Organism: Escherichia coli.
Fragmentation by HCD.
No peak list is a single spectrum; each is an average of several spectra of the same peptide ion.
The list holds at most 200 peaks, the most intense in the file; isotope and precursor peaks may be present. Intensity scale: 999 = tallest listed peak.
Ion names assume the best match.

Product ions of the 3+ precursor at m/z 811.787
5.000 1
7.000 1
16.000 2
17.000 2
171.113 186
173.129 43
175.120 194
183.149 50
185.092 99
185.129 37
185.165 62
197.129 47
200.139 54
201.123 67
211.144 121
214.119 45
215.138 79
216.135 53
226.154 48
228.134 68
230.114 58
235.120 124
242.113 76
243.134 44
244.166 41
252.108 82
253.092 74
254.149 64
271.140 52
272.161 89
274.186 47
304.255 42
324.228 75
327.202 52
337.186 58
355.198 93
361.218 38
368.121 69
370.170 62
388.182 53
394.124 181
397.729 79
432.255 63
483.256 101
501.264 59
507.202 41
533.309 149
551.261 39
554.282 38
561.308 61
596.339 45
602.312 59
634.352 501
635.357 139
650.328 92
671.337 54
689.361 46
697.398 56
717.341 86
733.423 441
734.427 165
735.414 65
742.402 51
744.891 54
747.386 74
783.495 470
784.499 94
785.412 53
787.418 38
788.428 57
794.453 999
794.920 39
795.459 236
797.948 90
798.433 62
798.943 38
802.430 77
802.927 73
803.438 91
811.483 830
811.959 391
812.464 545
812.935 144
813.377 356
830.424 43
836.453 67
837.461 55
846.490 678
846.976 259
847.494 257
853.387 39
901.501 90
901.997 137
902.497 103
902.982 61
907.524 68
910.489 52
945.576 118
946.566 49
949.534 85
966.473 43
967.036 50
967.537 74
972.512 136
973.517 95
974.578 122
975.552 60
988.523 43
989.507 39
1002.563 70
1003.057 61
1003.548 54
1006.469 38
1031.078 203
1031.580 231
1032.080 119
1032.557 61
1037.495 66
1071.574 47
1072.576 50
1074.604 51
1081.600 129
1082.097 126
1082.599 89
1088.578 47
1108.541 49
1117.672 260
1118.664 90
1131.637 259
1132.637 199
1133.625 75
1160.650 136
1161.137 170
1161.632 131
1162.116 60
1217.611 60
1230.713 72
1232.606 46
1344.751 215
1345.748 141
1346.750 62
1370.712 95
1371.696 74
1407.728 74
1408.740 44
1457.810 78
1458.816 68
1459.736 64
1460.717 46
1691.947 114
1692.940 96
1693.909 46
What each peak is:
m/z 171.113: b2
m/z 173.129: internal-VT-CO
m/z 175.120: y1
m/z 185.129: internal-AI
m/z 200.139: internal-IN-CO
m/z 201.123: internal-VT
m/z 214.119: internal-NV
m/z 228.134: internal-IN
m/z 230.114: internal-TGA
m/z 235.120: internal-PH
m/z 244.166: a3
m/z 254.149: b3-H2O
m/z 271.140: internal-NVG
m/z 272.161: b3
m/z 274.186: y2
m/z 327.202: internal-INV
m/z 355.198: b4-H2O
m/z 361.218: y3
m/z 432.255: y4
m/z 483.256: b6-H2O
m/z 501.264: b6
m/z 533.309: y5
m/z 561.308: internal-PHINV
m/z 596.339: b7-H2O
m/z 602.312: b12++
m/z 634.352: y6
m/z 635.357: y6 13C
m/z 733.423: y7
m/z 734.427: y7 13C
m/z 742.402: b8
m/z 744.891: b15++
m/z 785.412: b16-H2O++
m/z 797.948: y15++
m/z 846.490: y8
m/z 847.494: y8 13C
m/z 901.501: y17-H2O++
m/z 901.997: y17-NH3++
m/z 902.497: y17-NH3++ 13C
m/z 910.489: y17++
m/z 945.576: y9
m/z 946.566: y9 13C
m/z 967.036: y18++
m/z 967.537: y18++ 13C
m/z 1002.563: y19++
m/z 1003.057: y19++ 13C
m/z 1003.548: y19++ 13C2
m/z 1031.078: y20++
m/z 1031.580: y20++ 13C
m/z 1032.080: y20++ 13C2
m/z 1071.574: b11-H2O
m/z 1072.576: b11-NH3
m/z 1074.604: y10
m/z 1081.600: y21++
m/z 1082.097: y21++ 13C
m/z 1082.599: y21++ 13C2
m/z 1131.637: y11
m/z 1132.637: y11 13C
m/z 1133.625: y11 13C2
m/z 1160.650: y23++
m/z 1161.137: y23++ 13C
m/z 1161.632: y23++ 13C2
m/z 1162.116: y23++ 13C3
m/z 1230.713: y12
m/z 1344.751: y13
m/z 1345.748: y13 13C
m/z 1346.750: y13 13C2
m/z 1457.810: y14
m/z 1458.816: y14 13C
m/z 1691.947: y16
m/z 1692.940: y16 13C
Top candidate: IGTTGAIQPHINVGD(me)VLVTTASVR, 99%
PTMs: methylation on D15 | Calculated monoisotopic mass: 2432.3387 Da | Cleavages seen: 23 of 23 | Source protein: Uridine phosphorylase (udp, P12758) | Species: Escherichia coli | Residues whose order the peaks leave open: none